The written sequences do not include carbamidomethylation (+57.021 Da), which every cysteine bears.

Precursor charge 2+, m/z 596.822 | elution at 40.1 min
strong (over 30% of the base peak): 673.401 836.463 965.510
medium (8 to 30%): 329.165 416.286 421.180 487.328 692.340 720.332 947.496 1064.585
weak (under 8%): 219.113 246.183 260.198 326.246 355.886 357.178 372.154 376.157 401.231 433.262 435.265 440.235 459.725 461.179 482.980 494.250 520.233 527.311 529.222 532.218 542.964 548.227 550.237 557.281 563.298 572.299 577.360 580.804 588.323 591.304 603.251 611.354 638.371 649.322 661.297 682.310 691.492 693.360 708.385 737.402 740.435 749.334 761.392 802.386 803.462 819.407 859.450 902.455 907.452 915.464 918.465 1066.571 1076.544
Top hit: GAVEYWAAVVK - 99%
Modifications: none | Theoretical neutral mass: 1191.6288 Da | Cleavages seen: 7 of 10 | Protein: Large ribosomal subunit protein uL16 (rplP, A5FMZ3) | Protein positions: 90-100
Peak assignments: 246.183 = y2 +VK; 416.286 = y4 +AV; 487.328 = y5 +A; 673.401 = y6 +W; 836.463 = y7 +Y; 965.510 = y8 +E; 1064.585 = y9 +V; 357.178 = b4; 520.233 = b5 +Y; 947.496 = y8-H2O

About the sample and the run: Species sampled: Flavobacterium johnsoniae. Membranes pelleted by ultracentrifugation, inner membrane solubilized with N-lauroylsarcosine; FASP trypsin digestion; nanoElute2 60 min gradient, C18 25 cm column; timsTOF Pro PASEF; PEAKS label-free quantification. The digesting enzyme was trypsin. Tandem mass spectra were obtained on timsTOF Pro.